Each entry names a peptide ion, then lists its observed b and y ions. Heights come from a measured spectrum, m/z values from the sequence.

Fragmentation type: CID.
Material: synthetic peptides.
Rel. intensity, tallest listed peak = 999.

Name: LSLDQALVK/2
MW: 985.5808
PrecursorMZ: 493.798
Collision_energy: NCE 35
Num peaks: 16
147.113 30 y1
201.123 240 b2
246.181 80 y2
359.265 50 y3
393.740 260 y7^2
429.234 100 b4
430.302 70 y4
437.256 50 y8^2
557.293 20 b5
558.361 160 y5
628.330 20 b6
673.388 460 y6
741.414 60 b7
786.472 999 y7
840.483 110 b8
873.504 300 y8

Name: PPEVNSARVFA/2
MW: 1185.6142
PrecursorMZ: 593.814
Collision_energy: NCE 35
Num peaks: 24
195.113 40 b2
237.123 80 y2
324.155 110 b3
325.685 80 y6^2
336.192 10 y3
423.224 100 b4
426.222 280 b8^2
432.240 20 y8^2
475.756 110 b9^2
492.293 170 y4
496.762 30 y9^2
537.267 150 b5
545.288 999 y10^2
549.291 370 b10^2
563.330 170 y5
624.299 20 b6
650.362 220 y6
695.336 20 b7
764.405 579 y7
851.437 30 b8
863.473 559 y8
950.505 30 b9
992.516 270 y9
1089.569 410 y10

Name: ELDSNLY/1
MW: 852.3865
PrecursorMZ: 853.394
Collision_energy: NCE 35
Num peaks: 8
295.165 20 y2
358.161 20 b3
409.208 40 y3
445.193 20 b4
496.240 80 y4
559.236 180 b5
611.267 40 y5
672.320 999 b6

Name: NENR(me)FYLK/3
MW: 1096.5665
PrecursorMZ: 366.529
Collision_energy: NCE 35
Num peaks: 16
130.602 20 y2^2
147.113 30 y1
212.134 30 y3^2
244.093 120 b2
260.197 150 y2
264.630 30 b4^2
285.668 40 y4^2
338.164 40 b5^2
358.136 90 b3
370.726 30 y5^2
419.696 20 b6^2
423.260 160 y3
427.748 999 y6^2
476.238 20 b7^2
492.269 460 y7^2
570.329 50 y4

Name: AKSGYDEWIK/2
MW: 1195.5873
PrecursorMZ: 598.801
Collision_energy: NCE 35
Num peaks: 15
200.139 100 b2
260.197 10 y2
287.171 20 b3
446.276 60 y3
507.256 20 b5
563.282 110 y9^2
575.319 140 y4
622.283 110 b6
690.346 60 y5
751.326 40 b7
853.409 40 y6
910.430 210 y7
937.405 50 b8
997.463 999 y8
1050.489 120 b9

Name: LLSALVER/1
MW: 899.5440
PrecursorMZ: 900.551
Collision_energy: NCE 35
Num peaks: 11
304.162 130 y2
314.207 100 b3
385.245 669 b4
403.230 190 y3
498.329 999 b5
516.314 470 y4
587.351 569 y5
597.397 559 b6
674.383 899 y6
726.440 410 b7
787.467 380 y7

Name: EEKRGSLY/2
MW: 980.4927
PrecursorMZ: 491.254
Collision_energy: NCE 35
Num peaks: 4
362.211 999 y6^2
400.717 250 b7^2
426.732 375 y7^2
723.415 125 y6

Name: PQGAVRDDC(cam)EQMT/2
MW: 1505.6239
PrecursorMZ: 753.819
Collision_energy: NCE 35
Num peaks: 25
226.119 30 b2
251.106 10 y2
283.140 20 b3
354.177 20 b4
379.165 20 y3
453.246 30 b5
500.219 20 b9^2
564.741 50 b10^2
577.234 20 y9^2
609.347 80 b6
628.770 999 b11^2
641.264 20 y11^2
668.238 50 y5
694.290 519 b12^2
705.293 60 y12^2
724.374 100 b7
783.265 10 y6
839.401 160 b8
999.431 40 b9
1054.393 60 y8
1128.474 140 b10
1153.461 30 y9
1224.498 10 y10
1256.532 90 b11
1281.520 120 y11

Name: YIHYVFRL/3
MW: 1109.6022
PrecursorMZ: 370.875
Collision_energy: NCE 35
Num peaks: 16
207.610 20 b3^2
218.139 30 y3^2
267.674 20 y4^2
277.155 40 b2
288.203 40 y2
289.142 30 b4^2
338.676 80 b5^2
349.205 100 y5^2
414.214 180 b3
417.735 779 y6^2
435.271 699 y3
474.277 999 y7^2
490.261 40 b7^2
534.340 120 y4
577.277 50 b4
697.403 90 y5

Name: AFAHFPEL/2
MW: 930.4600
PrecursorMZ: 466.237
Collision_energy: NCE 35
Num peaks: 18
132.102 20 y1
219.113 150 b2
261.145 50 y2
290.150 10 b3
321.666 10 y5^2
336.169 70 b6^2
357.184 20 y6^2
358.197 140 y3
400.690 639 b7^2
427.209 100 b4
430.719 100 y7^2
505.266 70 y4
574.277 190 b5
642.325 40 y5
671.330 120 b6
713.362 380 y6
800.373 999 b7
860.430 10 y7

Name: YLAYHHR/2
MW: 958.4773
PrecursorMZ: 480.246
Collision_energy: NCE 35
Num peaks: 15
175.119 240 y1
277.155 350 b2
306.654 60 y4^2
312.178 250 y2
324.661 20 b5^2
342.172 649 y5^2
348.192 220 b3
398.714 250 y6^2
449.237 450 y3
511.255 40 b4
612.300 450 y4
648.314 150 b5
683.337 999 y5
785.373 340 b6
796.421 50 y6

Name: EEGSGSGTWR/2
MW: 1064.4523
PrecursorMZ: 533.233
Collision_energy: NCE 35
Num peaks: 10
175.119 100 y1
259.092 100 b2
361.198 549 y2
404.191 300 y8^2
462.246 250 y3
519.267 999 y4
606.299 500 y5
663.321 949 y6
750.353 150 y7
807.374 450 y8

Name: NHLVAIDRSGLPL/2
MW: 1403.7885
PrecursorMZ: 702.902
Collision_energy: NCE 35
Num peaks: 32
229.155 370 y2
252.109 140 b2
324.695 10 b6^2
342.239 40 y3
365.193 250 b3
382.208 100 b7^2
399.260 30 y4
435.756 40 y8^2
460.259 20 b8^2
464.262 210 b4
471.274 30 y9^2
486.292 20 y5
503.775 40 b9^2
520.809 60 y10^2
532.286 110 b10^2
535.299 180 b5
577.351 50 y11^2
588.828 440 b11^2
637.354 340 b12^2
642.393 200 y6
645.880 420 y12^2
648.383 260 b6
757.420 270 y7
763.410 110 b7
870.504 190 y8
919.511 120 b8
941.541 569 y9
1006.543 50 b9
1040.610 420 y10
1063.564 70 b10
1153.694 280 y11
1176.648 999 b11

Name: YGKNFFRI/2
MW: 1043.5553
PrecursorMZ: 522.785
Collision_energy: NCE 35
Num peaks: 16
221.092 30 b2
288.203 70 y2
348.695 20 y5^2
349.187 90 b3
412.742 539 y6^2
435.271 220 y3
441.253 450 y7^2
457.238 320 b7^2
463.230 160 b4
582.340 430 y4
610.298 70 b5
696.383 999 y5
757.367 40 b6
824.478 60 y6
881.499 60 y7
913.468 20 b7